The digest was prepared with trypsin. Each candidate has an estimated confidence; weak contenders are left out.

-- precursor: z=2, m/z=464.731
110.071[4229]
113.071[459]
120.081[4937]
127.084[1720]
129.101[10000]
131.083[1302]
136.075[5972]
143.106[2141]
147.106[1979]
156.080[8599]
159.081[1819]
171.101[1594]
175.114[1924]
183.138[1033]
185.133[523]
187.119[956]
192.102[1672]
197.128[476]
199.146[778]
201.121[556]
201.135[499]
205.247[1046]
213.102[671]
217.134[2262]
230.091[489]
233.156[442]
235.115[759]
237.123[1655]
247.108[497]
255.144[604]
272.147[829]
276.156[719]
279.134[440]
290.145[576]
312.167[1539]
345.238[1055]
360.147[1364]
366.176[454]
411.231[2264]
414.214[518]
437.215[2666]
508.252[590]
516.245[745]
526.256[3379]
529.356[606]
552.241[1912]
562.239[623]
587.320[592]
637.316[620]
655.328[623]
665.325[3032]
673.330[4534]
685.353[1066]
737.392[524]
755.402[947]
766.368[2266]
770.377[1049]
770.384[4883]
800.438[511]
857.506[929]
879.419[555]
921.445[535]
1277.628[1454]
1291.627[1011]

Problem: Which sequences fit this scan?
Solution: TGPFDVGVH, confident

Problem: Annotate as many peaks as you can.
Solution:
| m/z | ion |
|---|---|
| 156.080 | y1 |
| 120.081 | F immonium |
| 770.384 | y7 |
| 673.330 | y6 |
| 110.071 | H immonium |
| 526.256 | y5 |
| 411.231 | y4 |
| 312.167 | y3 |
| 131.083 | a2 |
| 516.245 | int. PFDVG |
| 655.328 | y6-18 |
| 255.144 | y2 |
| 508.252 | y5-18 |
| 414.214 | y8^2 |

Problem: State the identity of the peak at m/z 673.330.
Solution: The peak at m/z 673.330 comes from y6, that is, the last 6 residues (FDVGVH), charge 1+.

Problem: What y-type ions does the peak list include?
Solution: y1, y2, y3, y4, y5, y6, y7 and y8.

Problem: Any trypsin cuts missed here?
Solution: Zero missed sites.